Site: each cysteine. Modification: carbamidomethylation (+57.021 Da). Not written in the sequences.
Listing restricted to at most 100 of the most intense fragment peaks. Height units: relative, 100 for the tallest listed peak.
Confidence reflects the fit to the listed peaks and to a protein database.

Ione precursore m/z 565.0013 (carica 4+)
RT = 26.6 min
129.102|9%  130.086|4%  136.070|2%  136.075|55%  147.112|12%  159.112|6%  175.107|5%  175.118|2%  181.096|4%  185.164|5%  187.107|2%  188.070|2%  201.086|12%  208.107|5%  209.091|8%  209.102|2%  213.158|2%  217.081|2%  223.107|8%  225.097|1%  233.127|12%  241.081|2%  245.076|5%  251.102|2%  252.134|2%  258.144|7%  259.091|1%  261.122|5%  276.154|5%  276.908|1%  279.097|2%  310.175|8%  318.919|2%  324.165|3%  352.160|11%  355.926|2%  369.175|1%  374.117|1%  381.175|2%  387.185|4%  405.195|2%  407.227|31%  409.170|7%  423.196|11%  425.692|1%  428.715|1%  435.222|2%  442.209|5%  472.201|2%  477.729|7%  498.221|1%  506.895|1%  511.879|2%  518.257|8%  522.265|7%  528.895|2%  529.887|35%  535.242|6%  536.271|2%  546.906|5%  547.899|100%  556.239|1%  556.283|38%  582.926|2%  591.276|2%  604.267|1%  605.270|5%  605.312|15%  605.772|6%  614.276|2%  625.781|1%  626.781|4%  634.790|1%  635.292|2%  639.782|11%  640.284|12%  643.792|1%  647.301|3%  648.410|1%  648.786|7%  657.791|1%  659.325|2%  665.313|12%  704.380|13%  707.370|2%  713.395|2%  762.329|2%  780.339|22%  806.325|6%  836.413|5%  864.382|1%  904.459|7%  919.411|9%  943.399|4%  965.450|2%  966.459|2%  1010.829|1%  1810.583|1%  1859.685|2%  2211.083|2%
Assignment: (+27.99)-SVHAVHSHADGTSYDEEPYK
Probability: 0.55
Alternatives: S(+27.99)VHAVHSHADGTSYDEEPYK (0.15)
Same sequence; the site is what is uncertain.
Measured neutral mass: 2255.976 Da
Identified fragments (best match):
m/z 129.102: y1-18
m/z 130.086: y1-17
m/z 136.075: Imm-Y
m/z 147.112: y1
m/z 187.107: a2
m/z 310.175: y2
m/z 324.165: a3
m/z 352.160: b3
m/z 374.117: DEE internal
m/z 407.227: y3
m/z 409.170: GTSY internal
m/z 423.196: b4
m/z 442.209: b8(2+)
m/z 472.201: y7(2+)
m/z 477.729: b9(2+)
m/z 518.257: y4-18
m/z 522.265: b5
m/z 535.242: b10(2+)
m/z 536.271: y4
m/z 605.270: b12-18(2+)
m/z 605.772: b12-18(2+) 13C
m/z 614.276: b12(2+)
m/z 647.301: y5-18
m/z 648.786: b13-18(2+)
m/z 657.791: b13(2+)
m/z 659.325: b6
m/z 665.313: y5
m/z 762.329: y6-18
m/z 780.339: y6
m/z 943.399: y7

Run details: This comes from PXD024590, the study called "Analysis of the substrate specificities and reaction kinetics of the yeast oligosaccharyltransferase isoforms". Sample species: Saccharomyces cerevisiae. The sample: strain: BY4742 derivative; material: purified oligosaccharyltransferase complex; genotype: OST3 complex only (ost6 deletion, OST3 overexpression, OST4-1D4 tag); extract: tryptic peptides, EndoH deglycosylated. Protease: trypsin. The fragmentation method was HCD, and the measurements were made on Q Exactive.